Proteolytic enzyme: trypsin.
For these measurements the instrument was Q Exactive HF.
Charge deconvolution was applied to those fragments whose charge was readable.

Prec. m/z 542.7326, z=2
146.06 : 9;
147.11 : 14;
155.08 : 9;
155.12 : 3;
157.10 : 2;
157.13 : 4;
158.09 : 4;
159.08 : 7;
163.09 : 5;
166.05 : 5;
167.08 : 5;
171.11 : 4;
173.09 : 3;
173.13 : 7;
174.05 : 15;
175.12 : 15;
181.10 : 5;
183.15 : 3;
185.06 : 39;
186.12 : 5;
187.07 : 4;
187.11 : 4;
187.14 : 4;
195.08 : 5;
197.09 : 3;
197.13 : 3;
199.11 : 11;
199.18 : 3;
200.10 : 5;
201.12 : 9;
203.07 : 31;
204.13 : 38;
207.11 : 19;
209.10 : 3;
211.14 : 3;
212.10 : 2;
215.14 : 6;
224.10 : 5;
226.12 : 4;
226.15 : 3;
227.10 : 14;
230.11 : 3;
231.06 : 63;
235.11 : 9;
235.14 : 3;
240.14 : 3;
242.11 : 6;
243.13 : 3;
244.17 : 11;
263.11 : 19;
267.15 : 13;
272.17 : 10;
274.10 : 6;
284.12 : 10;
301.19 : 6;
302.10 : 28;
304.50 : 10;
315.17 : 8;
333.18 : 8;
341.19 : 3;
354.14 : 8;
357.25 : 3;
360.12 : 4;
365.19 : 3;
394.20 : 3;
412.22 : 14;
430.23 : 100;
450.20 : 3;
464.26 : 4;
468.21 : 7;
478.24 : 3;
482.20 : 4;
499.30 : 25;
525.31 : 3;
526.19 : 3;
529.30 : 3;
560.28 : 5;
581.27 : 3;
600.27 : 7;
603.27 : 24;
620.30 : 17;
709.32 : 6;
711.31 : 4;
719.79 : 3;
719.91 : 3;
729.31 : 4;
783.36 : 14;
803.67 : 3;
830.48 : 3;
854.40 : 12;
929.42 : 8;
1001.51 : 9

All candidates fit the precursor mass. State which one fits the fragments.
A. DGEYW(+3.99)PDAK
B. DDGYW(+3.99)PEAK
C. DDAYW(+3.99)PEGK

Result: C, DDAYW(+3.99)PEGK. Count of matched b and y ions: 6 for A, 3 for B and 9 for C.

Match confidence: high
Matched peaks:
430.23  y4
231.06  b2
204.13  y2
203.07  a2
302.10  b3
603.27  y5-NH3
207.11  internal AY-CO
620.30  y5
147.11  y1
783.36  y6
227.10  internal PE
412.22  y4-H2O
854.40  y7
199.11  internal PE-CO
284.12  internal PEG
235.11  internal AY
333.18  y3
315.17  y3-H2O
354.14  internal YW(+3.99)
159.08  internal DA-CO
274.10  a3
186.12  y2-H2O
187.11  y2-NH3
187.07  internal DA